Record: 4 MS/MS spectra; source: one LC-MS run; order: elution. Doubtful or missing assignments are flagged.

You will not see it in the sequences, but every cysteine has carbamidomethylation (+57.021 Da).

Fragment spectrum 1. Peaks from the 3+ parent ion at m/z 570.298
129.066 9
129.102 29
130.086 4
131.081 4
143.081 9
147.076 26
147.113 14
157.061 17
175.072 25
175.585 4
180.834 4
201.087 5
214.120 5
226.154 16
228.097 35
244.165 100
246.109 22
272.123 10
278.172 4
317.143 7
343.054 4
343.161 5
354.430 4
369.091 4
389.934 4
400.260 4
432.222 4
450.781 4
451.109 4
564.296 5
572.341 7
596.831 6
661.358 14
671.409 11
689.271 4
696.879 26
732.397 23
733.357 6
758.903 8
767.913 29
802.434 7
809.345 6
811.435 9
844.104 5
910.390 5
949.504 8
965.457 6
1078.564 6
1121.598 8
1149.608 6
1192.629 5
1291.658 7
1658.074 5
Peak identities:
147.11 y1 +K
244.17 y2 +P
572.34 y5 +QSI
671.41 y6 +V
400.26 y7++ +K
450.78 y8++ +T
661.36 y12++
696.88 y13++ +A
732.40 y14++ +A
767.91 y15++ +A
811.44 y16++ +S
175.07 b2 +SS
246.11 b3 +A
317.14 b4 +A
809.35 b9
910.39 b10 +T
733.36 b15++
129.10 y1-H2O
130.09 y1-NH3
226.15 y2-H2O
758.90 y15-H2O++
802.43 y16-H2O++
157.06 b2-H2O
228.10 b3-H2O
147.08 a2
564.30 p-H2O+++
143.08 int. AA
214.12 int. AAA
Ranking: {"SSAAAEAAQTKVQSIPK and a sodium ion in place of a proton (+21.982 Da), position not fixed by the fragments": "strong, 90%"}

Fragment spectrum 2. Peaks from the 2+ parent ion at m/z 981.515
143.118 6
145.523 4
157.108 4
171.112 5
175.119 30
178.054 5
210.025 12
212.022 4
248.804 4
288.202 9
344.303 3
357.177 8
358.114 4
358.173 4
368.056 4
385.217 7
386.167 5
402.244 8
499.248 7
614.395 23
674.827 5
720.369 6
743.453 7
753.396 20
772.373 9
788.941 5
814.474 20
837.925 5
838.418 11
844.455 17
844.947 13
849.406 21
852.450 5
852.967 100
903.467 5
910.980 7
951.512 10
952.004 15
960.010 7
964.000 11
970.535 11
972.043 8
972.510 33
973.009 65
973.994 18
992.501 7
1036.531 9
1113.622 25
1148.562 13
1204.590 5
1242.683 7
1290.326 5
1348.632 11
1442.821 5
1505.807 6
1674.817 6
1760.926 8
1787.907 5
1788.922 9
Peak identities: -
Ranking: no reliable match

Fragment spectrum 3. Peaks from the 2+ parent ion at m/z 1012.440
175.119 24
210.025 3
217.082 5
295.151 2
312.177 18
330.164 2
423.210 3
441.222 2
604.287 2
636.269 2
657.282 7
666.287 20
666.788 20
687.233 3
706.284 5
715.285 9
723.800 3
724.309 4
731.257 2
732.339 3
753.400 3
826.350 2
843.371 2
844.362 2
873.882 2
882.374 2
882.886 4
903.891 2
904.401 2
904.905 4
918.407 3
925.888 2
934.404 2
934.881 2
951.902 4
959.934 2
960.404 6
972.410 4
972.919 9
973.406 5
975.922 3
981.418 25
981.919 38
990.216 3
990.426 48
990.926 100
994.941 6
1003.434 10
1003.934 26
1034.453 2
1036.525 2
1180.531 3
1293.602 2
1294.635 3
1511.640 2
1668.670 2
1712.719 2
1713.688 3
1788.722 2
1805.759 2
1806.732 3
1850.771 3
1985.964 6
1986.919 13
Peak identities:
175.12 y1 +R
312.18 y2 +H
441.22 y3 +E
604.29 y4 +Y
732.34 y5 +Q
918.41 y7 +GE
1180.53 y9 +YV
1293.60 y10 +I
723.80 y11++ +D[Cation:Ca]
904.40 y14++ +LFT
217.08 b2 +SE
330.16 b3 +L
731.26 b6 +FTD[Cation:Ca]
1712.72 b14
295.15 y2-NH3
423.21 y3-H2O
843.37 y6-H2O
844.36 y6-NH3
715.29 y11-NH3++
959.93 y15-H2O++
960.40 y15-NH3++
1003.43 p-H2O++
1003.93 p-NH3++
904.91 y14++ 13C
Ranking: {"SELFTDIYVGEQYEHR with a calcium ion in place of two protons (+37.947 Da); the site is not settled": "strong, 90%"}

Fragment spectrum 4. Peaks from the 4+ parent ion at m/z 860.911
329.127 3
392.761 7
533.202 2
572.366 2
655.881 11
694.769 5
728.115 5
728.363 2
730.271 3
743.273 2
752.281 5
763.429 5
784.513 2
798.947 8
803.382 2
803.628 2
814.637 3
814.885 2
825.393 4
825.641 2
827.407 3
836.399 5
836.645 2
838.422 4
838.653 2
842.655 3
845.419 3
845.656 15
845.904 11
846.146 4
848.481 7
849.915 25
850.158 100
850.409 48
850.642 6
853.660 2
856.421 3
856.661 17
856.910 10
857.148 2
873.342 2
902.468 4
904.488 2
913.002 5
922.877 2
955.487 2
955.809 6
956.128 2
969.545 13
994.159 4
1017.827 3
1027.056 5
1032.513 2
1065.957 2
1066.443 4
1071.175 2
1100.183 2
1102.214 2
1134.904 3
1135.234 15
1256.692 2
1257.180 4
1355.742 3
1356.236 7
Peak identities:
572.37 y5
784.51 y7 +VL
392.76 y7++
655.88 y12++
763.43 y14++ +SQ
798.95 y15++ +A
848.48 y16++ +V
913.00 y17++ +E
969.55 y18++ +L
1027.06 y19++ +D
1256.69 y23++
1355.74 y25++ +PT
694.77 b12++
752.28 b13++ +D
873.34 b15++ +LE
922.88 b16++ +V
1065.96 b19++ +ASQ
904.49 y17-NH3++
329.13 b3-H2O
743.27 b13-H2O++
856.42 p-H2O++++
856.66 p-NH3++++
856.91 p-NH3++++ 13C
1356.24 y25++ 13C
Ranking: {"VSCADCPTPYAKDLEVASQPQVSDVLAVARR + a calcium ion in place of two protons (+37.947 Da) (site open)": "weak, 40%"}

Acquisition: Organisms in this study: Leishmania tarentolae and Trypanosoma cruzi cruzi. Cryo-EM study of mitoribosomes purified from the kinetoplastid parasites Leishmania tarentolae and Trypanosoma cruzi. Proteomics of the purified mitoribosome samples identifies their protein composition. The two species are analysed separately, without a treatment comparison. The protein sample was treated with trypsin for digestion. Mass spectrometer: Q Exactive.